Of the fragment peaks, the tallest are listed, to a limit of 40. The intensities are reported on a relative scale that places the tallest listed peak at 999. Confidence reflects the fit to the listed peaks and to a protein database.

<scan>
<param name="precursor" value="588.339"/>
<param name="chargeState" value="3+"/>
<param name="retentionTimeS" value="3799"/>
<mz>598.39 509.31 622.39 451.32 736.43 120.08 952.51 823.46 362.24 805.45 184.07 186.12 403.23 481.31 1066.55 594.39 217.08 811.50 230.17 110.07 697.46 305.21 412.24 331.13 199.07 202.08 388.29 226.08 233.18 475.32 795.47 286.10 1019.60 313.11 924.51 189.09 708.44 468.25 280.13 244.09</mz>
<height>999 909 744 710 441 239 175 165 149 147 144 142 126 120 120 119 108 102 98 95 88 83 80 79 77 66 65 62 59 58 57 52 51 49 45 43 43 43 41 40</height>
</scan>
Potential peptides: {"(+304.21)-GFINSENVFK(+304.21)": "99%"}
Modifications: a TMTpro tag on the N-terminus and a TMTpro tag on K10 | Calculated monoisotopic mass: 1761.9911 Da | Explained intensity: 87% | Bonds covered: 9 of 9 | Source protein: Replication factor C subunit 2 (RFC2, P35250) | Protein's organism: Homo sapiens | Peptide ends: one end was not made by the enzyme | Stretches of unproven order: none
Fragment ions:
imm. F 120.08
int(NS-H2O) 184.07
int(SE-CO) 189.09
int(SE-H2O) 199.07
int(NS) 202.08
int(SE) 217.08
int(EN-H2O) 226.08
int(EN) 244.09
cleaved tag 305.21
int(NSE-H2O) 313.11
int(NSE) 331.13
b1 362.24
y1 451.32
a2 481.31
b2 509.31
a3 594.39
y2 598.39
b3 622.39
y3 697.46
a4 708.44
b4 736.43
a5 795.47
b5-H2O 805.45
y4 811.50
b5 823.46
a6 924.51
b6 952.51
b7 1066.55

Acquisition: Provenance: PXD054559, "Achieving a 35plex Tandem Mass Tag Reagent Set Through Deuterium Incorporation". Organism: Homo sapiens. Digest: trypsin. The data were collected using HCD fragmentation.